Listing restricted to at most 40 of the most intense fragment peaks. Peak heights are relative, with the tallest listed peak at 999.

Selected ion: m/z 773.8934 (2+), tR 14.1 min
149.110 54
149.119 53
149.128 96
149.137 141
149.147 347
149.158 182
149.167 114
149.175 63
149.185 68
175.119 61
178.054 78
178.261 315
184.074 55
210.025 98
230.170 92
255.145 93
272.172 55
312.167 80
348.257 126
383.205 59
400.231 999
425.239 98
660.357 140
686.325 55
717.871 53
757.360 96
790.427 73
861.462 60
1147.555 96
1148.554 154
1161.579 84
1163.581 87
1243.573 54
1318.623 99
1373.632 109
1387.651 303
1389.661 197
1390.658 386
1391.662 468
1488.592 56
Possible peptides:
- [Acetyl]-ADK[TMTpro]EAGGGDAGPR - fairly confident, 90%
Mods: acetylation on the N-terminus and a TMTpro tag on K3
Chemical formula: C57[13C]7H104N18[15N]2O24
Mass error: +0.9 ppm
Matched intensity: 29%
Bond coverage: 5 of 12
From protein: Heat shock 70 kDa protein 12A (Hspa12a, Q8K0U4)
Protein positions: 2-14
Species: Mus musculus
Neutral mass: 1545.772 Da
Peak labels: y4 at 400.231; y9 at 757.360; b9 at 1147.555; y2-NH3 at 255.145; y3-NH3 at 312.167; b4 at 790.427; y1 at 175.119; b5 at 861.462; y4-NH3 at 383.205; y2 at 272.172; y8 at 686.325

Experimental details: Material from Mus musculus was analysed. Conditions of this sample: material: heart. Cleavage enzyme: trypsin. Instrument: Orbitrap Fusion Lumos, HCD.